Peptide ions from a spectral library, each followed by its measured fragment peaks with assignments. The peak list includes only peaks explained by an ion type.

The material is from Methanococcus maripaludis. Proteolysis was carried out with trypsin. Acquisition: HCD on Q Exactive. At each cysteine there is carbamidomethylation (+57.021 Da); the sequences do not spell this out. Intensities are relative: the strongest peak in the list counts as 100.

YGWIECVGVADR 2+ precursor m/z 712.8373
112.087 1 "R-NH3 immonium"
133.043 1 "C(cam) immonium"
136.076 21 "Y immonium"
158.093 2 "y1-NH3"
159.092 100 "W immonium"
175.119 26 "y1"
193.098 3 "a2"
215.140 4 "int IE-CO"
216.114 3 "int GW-CO"
221.093 7 "b2"
228.135 1 "int GVA"
243.134 3 "int IE"
244.109 15 "int GW"
260.106 1 "int CV"
272.176 15 "int WI-CO"
273.120 2 "y2-NH3"
290.081 1 "int EC"
290.146 4 "y2"
300.172 4 "int WI"
344.159 2 "y3-NH3"
357.194 2 "int GWI"
361.184 10 "y3"
379.177 2 "a3"
403.166 2 "int IEC"
407.172 33 "b3"
460.253 3 "y4"
486.236 2 "int GWIE"
492.262 3 "a4"
500.247 1 "y5-NH3"
517.274 31 "y5"
520.257 4 "b4"
594.285 2 "y10-NH3^2"
616.343 13 "y6"
649.299 1 "b5"
759.348 2 "y7-NH3"
776.373 38 "y7"
887.405 7 "y8-H2O"
905.416 72 "y8"
1018.500 47 "y9"
1204.581 4 "y10"
1261.602 7 "y11"
Confidence: 99%

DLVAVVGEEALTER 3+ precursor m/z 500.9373
129.103 3 "int VG-CO"
143.118 26 "int VA-CO"
157.098 3 "int VG"
158.093 5 "y1-NH3"
159.077 4 "int GE-CO"
171.113 32 "int VA"
171.150 6 "int VV-CO"
175.120 36 "y1"
187.072 18 "int GE"
199.145 3 "int VV"
201.087 3 "int EA"
201.124 100 "a2"
229.119 51 "b2"
231.099 5 "int TE"
270.182 17 "int VAV"
284.197 3 "int LVA"
286.140 9 "int VGE"
304.162 12 "y2"
316.115 8 "int GEE"
328.187 28 "b3"
387.153 4 "int GEEA"
388.184 6 "y3-NH3"
399.225 31 "b4"
405.210 59 "y3"
470.298 3 "a5"
498.293 17 "b5"
518.294 44 "y4"
571.318 3 "y5-H2O"
589.331 42 "y5"
597.362 5 "b6"
700.365 9 "y6-H2O"
718.373 28 "y6"
829.405 4 "y7-H2O"
847.418 9 "y7"
886.429 10 "y8-H2O"
904.439 48 "y8"
1003.509 22 "y9"
Confidence: 99%

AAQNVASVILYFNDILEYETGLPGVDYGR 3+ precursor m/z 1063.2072
232.141 4 "y2"
243.110 2 "int QN"
243.134 3 "int LE"
265.119 2 "int EY-CO"
271.141 2 "b3"
285.157 2 "int NVA"
293.114 3 "int EY"
342.178 2 "int QNV"
343.162 3 "int NDI"
369.178 4 "int PGVD"
377.147 5 "int FND"
382.189 4 "y7^2"
385.184 3 "b4"
395.205 28 "y3"
413.216 3 "int AQNV"
456.256 3 "a5"
467.226 6 "b5-NH3"
484.253 11 "b5"
490.232 2 "int FNDI"
510.232 10 "y4"
538.263 4 "b6-NH3"
540.211 4 "int YFND"
555.291 5 "b6"
624.308 2 "b7-H2O"
625.293 3 "b7-NH3"
642.318 3 "b7"
666.321 4 "y6"
723.380 9 "b8-H2O"
741.391 5 "b8"
746.351 4 "y7-NH3"
763.375 100 "y7"
836.463 3 "b9-H2O"
854.475 8 "b9"
876.459 9 "y8"
933.481 25 "y9"
967.558 7 "b10"
1034.529 21 "y10"
1130.625 4 "b11"
1145.559 3 "y11-H2O"
1163.573 12 "y11"
1273.645 2 "y22^2"
1326.639 14 "y12"
1455.679 10 "y13"
1506.766 2 "b14"
1568.764 8 "y14"
Confidence: 99%